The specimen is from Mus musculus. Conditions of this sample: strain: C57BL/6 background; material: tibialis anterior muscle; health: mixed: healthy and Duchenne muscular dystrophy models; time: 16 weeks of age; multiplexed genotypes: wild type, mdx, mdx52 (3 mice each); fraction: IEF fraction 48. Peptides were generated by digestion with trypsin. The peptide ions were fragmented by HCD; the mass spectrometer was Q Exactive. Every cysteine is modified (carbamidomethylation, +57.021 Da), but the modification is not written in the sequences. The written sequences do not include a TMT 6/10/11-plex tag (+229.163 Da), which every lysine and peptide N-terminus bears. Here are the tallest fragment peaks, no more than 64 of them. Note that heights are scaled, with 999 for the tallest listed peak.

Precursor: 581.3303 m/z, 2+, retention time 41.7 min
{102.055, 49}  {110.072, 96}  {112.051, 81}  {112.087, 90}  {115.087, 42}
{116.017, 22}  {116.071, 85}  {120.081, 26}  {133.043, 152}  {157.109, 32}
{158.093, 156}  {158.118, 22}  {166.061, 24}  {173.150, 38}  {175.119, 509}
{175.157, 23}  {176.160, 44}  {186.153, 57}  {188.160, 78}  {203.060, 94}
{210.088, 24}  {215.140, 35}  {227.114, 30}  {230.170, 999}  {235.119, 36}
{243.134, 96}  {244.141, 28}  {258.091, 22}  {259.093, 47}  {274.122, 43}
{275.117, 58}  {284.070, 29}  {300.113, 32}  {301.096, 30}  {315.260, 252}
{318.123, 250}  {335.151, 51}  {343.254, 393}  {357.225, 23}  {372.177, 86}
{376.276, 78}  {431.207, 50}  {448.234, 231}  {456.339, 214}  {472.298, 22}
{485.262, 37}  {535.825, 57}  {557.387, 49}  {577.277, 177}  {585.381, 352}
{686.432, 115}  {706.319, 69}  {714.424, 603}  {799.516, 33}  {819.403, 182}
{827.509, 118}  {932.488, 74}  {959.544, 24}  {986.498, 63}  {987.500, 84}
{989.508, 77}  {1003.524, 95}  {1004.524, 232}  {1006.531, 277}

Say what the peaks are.
230.170 intact tag
714.424 b4
175.119 y1
343.254 b1
585.381 b3
315.260 a1
318.123 y2-NH3
448.234 y3
456.339 b2
819.403 y6
577.277 y4
158.093 y1-NH3
133.043 imm. C(cam)
827.509 b5
686.432 a4
243.134 int IE
112.087 imm. R-NH3
372.177 int IEE
706.319 y5
335.151 y2
431.207 y3-NH3
557.387 a3
102.055 imm. E
259.093 int EE
274.122 int IC
485.262 int IEEI
215.140 int IE-CO
799.516 a5
157.109 y1-H2O

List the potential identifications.
1. IIEEICR, 99%

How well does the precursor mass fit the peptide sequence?
Referenced to the computed m/z of 581.3286, the error is +2.9 ppm.

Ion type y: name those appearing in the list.
y1, y2, y3, y4, y5 and y6.

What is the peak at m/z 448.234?
The m/z 448.234 peak is y3, meaning the last 3 residues (ICR), charge 1+.